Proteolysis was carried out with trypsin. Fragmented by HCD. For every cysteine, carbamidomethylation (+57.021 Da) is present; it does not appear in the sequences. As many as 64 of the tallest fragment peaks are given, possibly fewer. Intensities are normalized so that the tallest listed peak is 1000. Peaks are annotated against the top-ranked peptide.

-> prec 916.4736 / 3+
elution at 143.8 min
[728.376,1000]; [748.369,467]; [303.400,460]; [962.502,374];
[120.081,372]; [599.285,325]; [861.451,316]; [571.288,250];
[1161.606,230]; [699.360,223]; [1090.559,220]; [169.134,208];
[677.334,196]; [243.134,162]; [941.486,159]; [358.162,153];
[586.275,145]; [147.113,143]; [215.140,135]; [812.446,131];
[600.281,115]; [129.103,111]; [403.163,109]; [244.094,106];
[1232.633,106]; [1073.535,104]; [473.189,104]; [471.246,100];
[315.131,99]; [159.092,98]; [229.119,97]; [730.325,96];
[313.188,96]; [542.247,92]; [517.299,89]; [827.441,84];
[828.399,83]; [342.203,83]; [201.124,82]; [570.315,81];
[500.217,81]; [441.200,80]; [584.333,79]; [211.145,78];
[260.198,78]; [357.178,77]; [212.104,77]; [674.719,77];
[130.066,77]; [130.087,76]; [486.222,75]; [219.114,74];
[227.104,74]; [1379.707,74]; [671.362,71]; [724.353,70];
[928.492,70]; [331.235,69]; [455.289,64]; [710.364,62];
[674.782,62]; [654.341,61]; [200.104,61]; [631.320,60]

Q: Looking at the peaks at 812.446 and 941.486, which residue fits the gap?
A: A residue mass of 129.043, that of glutamate (E), matches the observed gap of 129.040.

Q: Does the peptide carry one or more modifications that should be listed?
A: None.

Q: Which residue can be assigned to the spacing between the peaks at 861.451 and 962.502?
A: Taking the difference yields 101.051, in agreement with threonine (T), residue mass 101.048.

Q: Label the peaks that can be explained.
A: 147.113 is y_1 +K; 260.198 is y_2 +L; 331.235 is y_3 +A; 517.299 is y_5 +AD; 677.334 is y_6 +C; 748.369 is y_7 +A; 861.451 is y_8 +L; 962.502 is y_9 +T; 1090.559 is y_10 +Q; 1161.606 is y_11 +A; 1232.633 is y_12 +A; 1379.707 is y_13 +F; 243.134 is b_2 +LE; 358.162 is b_3 +D; 471.246 is b_4 +I; 586.275 is b_5 +D; 699.360 is b_6 +L; 812.446 is b_7 +I; 941.486 is b_8 +E; 129.103 is y_1-H2O; 130.087 is y_1-NH3; 1073.535 is y_10-NH3; 215.140 is a_2; 671.362 is a_6; 200.104 is internal-AQ; 201.124 is internal-DI-CO; 219.114 is internal-AF; 229.119 is internal-DI; 244.094 is internal-NE; 315.131 is internal-NEA; 342.203 is internal-IDL; 357.178 is internal-EIN; 455.289 is internal-IDLI; 473.189 is internal-EDID; 486.222 is internal-EINE; 120.081 is Imm-F

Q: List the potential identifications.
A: LEDIDLIEINEAFAAQTLACADALK (99%)

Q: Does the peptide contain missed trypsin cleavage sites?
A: There are none.

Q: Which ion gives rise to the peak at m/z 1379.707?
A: The signal at m/z 1379.707 corresponds to y_13, namely the last 13 residues (FAAQTLACADALK), charge 1+.

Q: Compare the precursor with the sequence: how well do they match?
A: +9.3 ppm, based on a calculated m/z of 916.4651.

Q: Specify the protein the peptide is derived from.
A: HL08109p (Acaa, Q9VL70), residues 313 to 337.